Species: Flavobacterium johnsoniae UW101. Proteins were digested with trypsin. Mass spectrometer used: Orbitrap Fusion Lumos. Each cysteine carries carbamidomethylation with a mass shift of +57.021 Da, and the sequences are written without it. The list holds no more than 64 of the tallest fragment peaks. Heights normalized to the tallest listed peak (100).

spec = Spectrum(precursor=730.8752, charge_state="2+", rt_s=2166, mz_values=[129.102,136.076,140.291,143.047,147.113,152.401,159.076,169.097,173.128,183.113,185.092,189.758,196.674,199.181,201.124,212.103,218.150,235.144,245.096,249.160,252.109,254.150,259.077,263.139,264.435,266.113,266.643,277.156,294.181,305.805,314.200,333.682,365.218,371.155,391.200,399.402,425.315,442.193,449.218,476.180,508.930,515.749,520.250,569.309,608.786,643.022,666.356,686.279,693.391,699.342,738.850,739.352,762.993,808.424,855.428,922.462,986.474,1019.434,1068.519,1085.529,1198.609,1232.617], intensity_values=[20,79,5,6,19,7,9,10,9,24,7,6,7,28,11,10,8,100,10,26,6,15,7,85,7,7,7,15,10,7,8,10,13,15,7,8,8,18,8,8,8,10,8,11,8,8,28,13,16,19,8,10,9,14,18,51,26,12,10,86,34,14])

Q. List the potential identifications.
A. VYIYNDTNLAFK
Reliability: high, 99%

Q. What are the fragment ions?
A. 147.113 = y1, 294.181 = y2, 365.218 = y3, 693.391 = y6, 808.424 = y7, 922.462 = y8, 1085.529 = y9, 1198.609 = y10, 263.139 = b2, 129.102 = y1-H2O, 277.156 = y2-NH3, 235.144 = a2, 391.200 = int IYN, 136.076 = imm(Y)

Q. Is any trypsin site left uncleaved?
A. Missed sites: 0.